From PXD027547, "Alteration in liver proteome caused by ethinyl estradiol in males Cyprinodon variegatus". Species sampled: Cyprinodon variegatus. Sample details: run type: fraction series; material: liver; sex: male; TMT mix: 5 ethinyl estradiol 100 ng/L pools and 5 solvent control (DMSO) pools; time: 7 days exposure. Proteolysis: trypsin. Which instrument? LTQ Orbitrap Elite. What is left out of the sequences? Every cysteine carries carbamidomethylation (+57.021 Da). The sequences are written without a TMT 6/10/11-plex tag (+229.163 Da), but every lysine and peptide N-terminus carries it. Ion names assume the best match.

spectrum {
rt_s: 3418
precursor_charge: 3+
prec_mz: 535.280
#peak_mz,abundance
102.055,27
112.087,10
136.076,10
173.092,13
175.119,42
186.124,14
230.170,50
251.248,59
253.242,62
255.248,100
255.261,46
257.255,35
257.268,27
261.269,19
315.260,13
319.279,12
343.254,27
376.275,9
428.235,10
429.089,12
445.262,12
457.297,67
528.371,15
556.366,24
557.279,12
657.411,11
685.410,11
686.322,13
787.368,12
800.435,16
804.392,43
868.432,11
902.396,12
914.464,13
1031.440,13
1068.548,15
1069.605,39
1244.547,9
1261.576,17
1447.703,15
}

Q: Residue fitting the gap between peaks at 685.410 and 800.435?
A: Observed 115.025, residue mass 115.027, matched to asparagine (N) with deamidation.

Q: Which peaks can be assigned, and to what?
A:
b2+	457.297
whole tag	230.170
y6+	804.392
y1+	175.119
immonium E	102.055
b1+	343.254
b3+	556.366
y10+	1261.576
b5+	800.435
a3+	528.371
y8-NH3+	1031.440
a1+	315.260
y5-NH3+	686.322
y6-NH3+	787.368
y7-NH3+	902.396
y4-NH3+	557.279
y3+	445.262
a4+	657.411
b4+	685.410
y3-NH3+	428.235
immonium R-NH3	112.087
y10-NH3+	1244.547

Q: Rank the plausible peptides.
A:
* INVEN[+0.9840]TEENRR (secure, 99%)

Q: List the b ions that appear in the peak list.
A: b1, b2, b3, b4 and b5.

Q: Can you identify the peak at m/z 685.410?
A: The ion b4+ accounts for m/z 685.410: the first 4 residues (INVE), charge 1+.

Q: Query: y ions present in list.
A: y1, y3, y6 and y10.